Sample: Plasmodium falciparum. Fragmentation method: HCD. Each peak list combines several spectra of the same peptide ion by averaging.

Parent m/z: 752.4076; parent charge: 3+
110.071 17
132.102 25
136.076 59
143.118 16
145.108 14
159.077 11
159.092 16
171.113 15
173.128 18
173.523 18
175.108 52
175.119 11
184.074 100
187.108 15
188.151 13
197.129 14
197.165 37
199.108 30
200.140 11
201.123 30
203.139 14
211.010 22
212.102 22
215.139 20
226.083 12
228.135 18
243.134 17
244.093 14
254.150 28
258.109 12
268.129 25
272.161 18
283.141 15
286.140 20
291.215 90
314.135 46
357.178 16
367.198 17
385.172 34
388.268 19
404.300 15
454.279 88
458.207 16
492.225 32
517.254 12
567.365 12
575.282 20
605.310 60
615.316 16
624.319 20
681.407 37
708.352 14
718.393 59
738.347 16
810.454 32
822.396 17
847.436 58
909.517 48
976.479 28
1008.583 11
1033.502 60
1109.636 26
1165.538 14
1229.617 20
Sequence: [iTRAQ4plex]-MTDLLEEGITVVENIYK[iTRAQ4plex]
Match confidence: 99%
Modified residues: an iTRAQ 4-plex tag on the N-terminus and an iTRAQ 4-plex tag on K17; Calculated monoisotopic mass: 2254.2010 Da; Matched intensity: 57%
Peak assignments: 136.076 imm Y, 143.118 internal-GI-CO, 145.108 cleaved tag, 171.113 internal-GI, 173.128 internal-TV-CO, 197.129 internal-IT-H2O, 200.140 internal-NI-CO, 201.123 internal-TV, 215.139 internal-IT, 226.083 internal-EN-H2O, 228.135 internal-NI, 243.134 internal-LE, 244.093 internal-EN, 254.150 internal-GIT-H2O, 272.161 internal-GIT, 291.215 y1, 357.178 internal-ENI, 454.279 y2, 492.225 b3, 567.365 y3, 605.310 b4, 681.407 y4, 718.393 b5, 810.454 y5, 847.436 b6, 909.517 y6, 976.479 b7, 1008.583 y7, 1033.502 b8, 1109.636 y8, 1229.617 b10-H2O